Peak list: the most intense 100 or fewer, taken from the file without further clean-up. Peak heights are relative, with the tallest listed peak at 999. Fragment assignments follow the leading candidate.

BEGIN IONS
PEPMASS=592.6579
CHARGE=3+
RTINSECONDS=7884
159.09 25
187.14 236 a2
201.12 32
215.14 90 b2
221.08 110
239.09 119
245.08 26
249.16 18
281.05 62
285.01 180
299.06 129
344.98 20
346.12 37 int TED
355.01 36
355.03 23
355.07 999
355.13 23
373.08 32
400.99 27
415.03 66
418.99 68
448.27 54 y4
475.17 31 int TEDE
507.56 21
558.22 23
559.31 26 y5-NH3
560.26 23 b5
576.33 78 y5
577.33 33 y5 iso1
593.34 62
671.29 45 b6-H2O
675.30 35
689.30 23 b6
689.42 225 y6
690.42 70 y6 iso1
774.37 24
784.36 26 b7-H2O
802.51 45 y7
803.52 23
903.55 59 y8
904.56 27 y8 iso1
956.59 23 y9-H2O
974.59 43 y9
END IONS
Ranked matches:
1. TLTEDEIATILQSTLK (confidence 99%)
Modified residues: none
Elemental formula: C77H134N18O29
Theoretical neutral mass: 1774.9564 Da
Matched intensity: 35%
Bond coverage: 9 of 15
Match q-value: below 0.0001
Residues whose order the peaks leave open: T1-L2, T3-D5, S13-K16

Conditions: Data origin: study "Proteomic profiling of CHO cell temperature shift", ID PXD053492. The sample material stems from Cricetulus griseus. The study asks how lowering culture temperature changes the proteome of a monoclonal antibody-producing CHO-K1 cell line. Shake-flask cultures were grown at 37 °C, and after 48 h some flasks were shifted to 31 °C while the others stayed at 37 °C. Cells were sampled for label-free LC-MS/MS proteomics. The sample: strain: CHO-K1 (monoclonal antibody producing); material: cells; medium: SFM-II; treatment: temperature shift to 31 °C. The digest was prepared with trypsin. Precursors were fragmented using HCD; instrument: Orbitrap Eclipse.